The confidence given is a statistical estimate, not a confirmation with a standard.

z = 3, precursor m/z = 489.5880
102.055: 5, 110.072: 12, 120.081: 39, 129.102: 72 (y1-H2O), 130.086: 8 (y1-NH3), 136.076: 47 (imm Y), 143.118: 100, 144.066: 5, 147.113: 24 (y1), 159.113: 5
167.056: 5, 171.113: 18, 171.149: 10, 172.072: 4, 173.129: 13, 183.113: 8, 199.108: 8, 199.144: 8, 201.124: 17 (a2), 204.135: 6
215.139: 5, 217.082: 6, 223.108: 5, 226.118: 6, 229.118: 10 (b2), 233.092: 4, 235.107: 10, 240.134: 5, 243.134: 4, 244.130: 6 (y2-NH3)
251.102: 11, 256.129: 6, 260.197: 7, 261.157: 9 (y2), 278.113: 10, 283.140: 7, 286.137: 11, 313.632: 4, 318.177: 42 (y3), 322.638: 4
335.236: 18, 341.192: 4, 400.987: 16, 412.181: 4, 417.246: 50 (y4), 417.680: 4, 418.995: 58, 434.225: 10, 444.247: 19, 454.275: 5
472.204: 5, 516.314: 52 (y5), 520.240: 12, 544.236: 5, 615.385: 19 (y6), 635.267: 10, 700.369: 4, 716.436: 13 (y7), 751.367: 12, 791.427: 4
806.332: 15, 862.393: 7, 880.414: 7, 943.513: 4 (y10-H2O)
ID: LDYNSSATVVVGNK
Estimated probability: 99%
Modified residues: none
Error: +0.6 ppm
Intensity explained: 40%
Cleavages seen: 8 of 13
Protein's organism: Flavobacterium johnsoniae
Precursor neutral mass: 1465.742 Da
Residues the ladder does not order: L1-D2, Y3-A7

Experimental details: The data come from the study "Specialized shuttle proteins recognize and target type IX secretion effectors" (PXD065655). Organism of origin: Flavobacterium johnsoniae. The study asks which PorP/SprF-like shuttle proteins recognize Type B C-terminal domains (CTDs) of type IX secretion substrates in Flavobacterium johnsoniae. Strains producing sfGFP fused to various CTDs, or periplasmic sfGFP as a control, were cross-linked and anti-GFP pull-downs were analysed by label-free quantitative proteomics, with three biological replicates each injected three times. The sample: strain: CJ1827 (streptomycin-resistant derivative of ATCC 17061); material: cell lysate; medium: Casitone Yeast Extract (CYE); extract: anti-GFP co-immunoprecipitation after DSSO cross-linking. The enzyme used for digestion was trypsin. The experiment used Q Exactive Plus as its mass spectrometer. Note that fragments of known charge are reported as if singly charged.